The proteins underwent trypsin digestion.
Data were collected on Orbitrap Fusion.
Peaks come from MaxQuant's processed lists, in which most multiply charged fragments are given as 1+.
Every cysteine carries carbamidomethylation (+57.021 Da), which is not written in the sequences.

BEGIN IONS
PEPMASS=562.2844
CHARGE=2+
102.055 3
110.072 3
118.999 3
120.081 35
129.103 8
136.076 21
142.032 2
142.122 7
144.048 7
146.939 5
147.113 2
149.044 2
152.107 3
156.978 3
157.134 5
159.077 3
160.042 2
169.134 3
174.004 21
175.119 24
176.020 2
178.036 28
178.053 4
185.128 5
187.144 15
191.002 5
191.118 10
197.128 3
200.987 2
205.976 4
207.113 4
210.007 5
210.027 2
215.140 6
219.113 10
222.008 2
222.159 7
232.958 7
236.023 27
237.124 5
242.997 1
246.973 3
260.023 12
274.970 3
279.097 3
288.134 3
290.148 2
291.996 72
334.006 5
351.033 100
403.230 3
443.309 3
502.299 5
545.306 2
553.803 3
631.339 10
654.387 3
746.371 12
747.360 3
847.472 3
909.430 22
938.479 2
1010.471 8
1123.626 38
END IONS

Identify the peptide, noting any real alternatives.
LTYDEVLDR
How sure: very high

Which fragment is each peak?
102.055 [imm. E], 136.076 [imm. Y], 175.119 [y1], 187.144 [a2], 197.128 [b2-H2O], 215.140 [b2], 290.148 [y2], 403.230 [y3], 502.299 [y4], 631.339 [y5], 746.371 [y6], 909.430 [y7], 1010.471 [y8]

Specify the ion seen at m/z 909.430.
m/z 909.430, ion y7, the last 7 residues (YDEVLDR), charge 1+.

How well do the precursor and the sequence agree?
m/z (calc) = 562.2851; error = -1.3 ppm.

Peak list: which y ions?
y1, y2, y3, y4, y5, y6, y7 and y8.

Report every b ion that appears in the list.
b2.